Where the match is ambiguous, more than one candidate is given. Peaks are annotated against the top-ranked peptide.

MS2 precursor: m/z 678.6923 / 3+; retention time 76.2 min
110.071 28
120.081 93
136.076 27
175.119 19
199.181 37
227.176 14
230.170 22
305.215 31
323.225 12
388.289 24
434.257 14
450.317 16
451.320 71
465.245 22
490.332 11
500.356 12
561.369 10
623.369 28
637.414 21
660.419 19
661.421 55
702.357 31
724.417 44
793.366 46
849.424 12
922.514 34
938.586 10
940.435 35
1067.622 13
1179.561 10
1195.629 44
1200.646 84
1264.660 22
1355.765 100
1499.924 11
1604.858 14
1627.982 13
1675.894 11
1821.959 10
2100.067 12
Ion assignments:
- 120.08: F immonium
- 305.22: whole tag
- 451.32: y1
- 465.25: b1
- 623.37: y3
- 724.42: y4
- 793.37: b4
- 940.44: b5
- 1179.56: b8-H2O
Match: (+304.21)-C(+57.02)PAC(+57.02)FVGTITGDK(+304.21), 99%
Mods: a TMTpro tag on the N-terminus, carbamidomethylation on C1, carbamidomethylation on C4 and a TMTpro tag on K13
Theoretical neutral mass: 2033.0571 Da
Explained intensity: 33%
Bond coverage: 6 of 12
Measured neutral mass: 2033.055 Da

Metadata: The sample is from Rattus norvegicus. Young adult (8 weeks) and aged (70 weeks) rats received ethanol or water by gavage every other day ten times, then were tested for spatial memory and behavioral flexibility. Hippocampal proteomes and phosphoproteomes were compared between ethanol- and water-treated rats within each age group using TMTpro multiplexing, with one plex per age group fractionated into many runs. The proteins underwent trypsin digestion. Spectrometer: Q Exactive HF.